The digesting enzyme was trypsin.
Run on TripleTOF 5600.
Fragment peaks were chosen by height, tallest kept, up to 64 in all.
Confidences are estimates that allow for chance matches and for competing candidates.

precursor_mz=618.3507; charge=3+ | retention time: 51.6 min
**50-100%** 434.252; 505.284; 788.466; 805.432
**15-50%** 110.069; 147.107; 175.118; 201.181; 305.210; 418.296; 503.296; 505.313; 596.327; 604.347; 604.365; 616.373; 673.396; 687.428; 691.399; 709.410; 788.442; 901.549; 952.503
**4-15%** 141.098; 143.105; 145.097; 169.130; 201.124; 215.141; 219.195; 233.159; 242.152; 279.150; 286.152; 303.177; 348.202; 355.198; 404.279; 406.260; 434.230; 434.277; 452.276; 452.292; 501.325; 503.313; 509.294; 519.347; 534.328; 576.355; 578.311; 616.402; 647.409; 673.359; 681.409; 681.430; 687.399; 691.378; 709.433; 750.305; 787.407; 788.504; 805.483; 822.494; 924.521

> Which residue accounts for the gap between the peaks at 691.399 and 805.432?
With a residue mass of 114.043, asparagine (N) matches the gap of 114.033.

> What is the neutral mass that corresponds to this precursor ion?
1852.030 Da [(m/z − 1.00728) × 3].

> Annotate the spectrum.
y1 = 175.118 | y2 = 303.177 | y4 = 503.296 | y5 = 616.373 | y6 = 687.428 | y7 = 788.466 | y8 = 901.549 | b1 = 434.252 | b2 = 505.284 | b3 = 604.365 | b4 = 691.399 | b5 = 805.432 | b6 = 952.503 | y2-NH3 = 286.152 | b4-H2O = 673.396 | a1 = 406.260 | a3 = 576.355 | internal-LS = 201.124 | internal-LQ = 242.152 | cleaved tag = 305.210

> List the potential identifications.
[iTRAQ8plex]-EAVSNFLTALSLQR
Chance of being right: 99%
Other contenders: nothing close

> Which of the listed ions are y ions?
y1, y2, y4, y5, y6, y7 and y8.

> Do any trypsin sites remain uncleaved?
None present.

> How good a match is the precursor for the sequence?
The m/z calculates to 618.3526, so the error is -3.2 ppm.

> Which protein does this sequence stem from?
Peroxisomal biogenesis factor 5 like (PEX5L, A0ABI7YIV9), residues 607 to 620.